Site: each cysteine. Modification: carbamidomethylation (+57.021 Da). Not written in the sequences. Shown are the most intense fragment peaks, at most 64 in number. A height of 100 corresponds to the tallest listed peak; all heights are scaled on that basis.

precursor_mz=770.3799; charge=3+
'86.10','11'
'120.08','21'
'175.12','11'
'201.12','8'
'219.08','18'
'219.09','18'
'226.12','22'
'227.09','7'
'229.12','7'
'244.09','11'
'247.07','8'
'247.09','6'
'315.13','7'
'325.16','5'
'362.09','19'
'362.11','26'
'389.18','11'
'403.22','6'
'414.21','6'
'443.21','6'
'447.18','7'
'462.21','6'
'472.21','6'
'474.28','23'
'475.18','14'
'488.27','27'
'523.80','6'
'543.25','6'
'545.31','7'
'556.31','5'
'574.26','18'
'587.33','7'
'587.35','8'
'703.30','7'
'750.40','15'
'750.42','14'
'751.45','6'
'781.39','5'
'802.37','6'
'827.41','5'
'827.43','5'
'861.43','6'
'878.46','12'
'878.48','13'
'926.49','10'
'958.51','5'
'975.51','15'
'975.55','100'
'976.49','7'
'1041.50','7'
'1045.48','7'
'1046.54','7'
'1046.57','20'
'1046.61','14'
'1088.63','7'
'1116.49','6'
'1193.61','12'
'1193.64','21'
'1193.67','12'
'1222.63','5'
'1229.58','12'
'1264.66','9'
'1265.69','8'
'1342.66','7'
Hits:
1. DMDLVEVNEAFAPQYLAVER - firm, 99%
PTMs: none; Intensity explained: 38%; Cleavages seen: 15 of 19; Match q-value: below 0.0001; From protein: 3-ketoacyl-CoA thiolase, mitochondrial (ACAA2, P42765); Residues: 313-332
Fragment ions: immonium L/I at 86.10 | immonium F at 120.08 | y(1) at 175.12 | a(2) at 219.08 | y(4)-NH3^2 at 229.12 | b(2) at 247.07 | b(3) at 362.11 | y(3) at 403.22 | b(4) at 475.18 | y(8)^2 at 488.27 | b(5) at 574.26 | y(5) at 587.35 | b(6) at 703.30 | y(6) at 750.42 | b(7) at 802.37 | y(7) at 878.48 | y(8)-NH3 at 958.51 | y(8) at 975.51 | y(9) at 1046.57 | b(10) at 1116.49 | y(10) at 1193.64 | y(11) at 1264.66

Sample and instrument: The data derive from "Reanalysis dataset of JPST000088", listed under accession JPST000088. Sample source (organism): Homo sapiens. Proteins were proteolysed with trypsin. Data were collected on TripleTOF 5600.